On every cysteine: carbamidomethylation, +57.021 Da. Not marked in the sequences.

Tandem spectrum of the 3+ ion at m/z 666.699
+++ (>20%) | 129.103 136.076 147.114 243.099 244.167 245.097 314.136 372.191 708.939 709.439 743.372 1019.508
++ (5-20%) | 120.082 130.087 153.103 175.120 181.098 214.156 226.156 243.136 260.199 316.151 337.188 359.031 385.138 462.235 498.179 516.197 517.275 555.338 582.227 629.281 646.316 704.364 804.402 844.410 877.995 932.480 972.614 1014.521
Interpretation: PM(+15.99)YSSPPIHGASIVATILK
P(correct): 90%
Mods: oxidation on M2
Calculated mass: 1997.0656 Da
Share of listed intensity explained: 34%
Cleavages seen: 6 of 18
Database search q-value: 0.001
Fragment ions:
129.10	y1-18
130.09	y1-17
136.08	immonium Y
147.11	y1
181.10	b2-64
245.10	b2
260.20	y2
555.34	y11^2
582.23	b5
708.94	y14^2
709.44	y14^2 M+1
804.40	b16-18^2
972.61	y10
1019.51	b10-64

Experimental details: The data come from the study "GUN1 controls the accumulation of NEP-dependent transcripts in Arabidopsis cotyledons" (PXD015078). The sample was prepared from Arabidopsis thaliana. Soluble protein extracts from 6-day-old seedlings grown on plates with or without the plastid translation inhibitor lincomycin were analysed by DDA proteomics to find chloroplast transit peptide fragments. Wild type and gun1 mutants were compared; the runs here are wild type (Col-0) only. Sample details: strain: Col-0; genotype: wild type; material: seedlings (cotyledons); treatment: lincomycin; time: 6 days after sowing; extract: soluble protein fraction. The sample was digested using trypsin. Recorded on Q Exactive.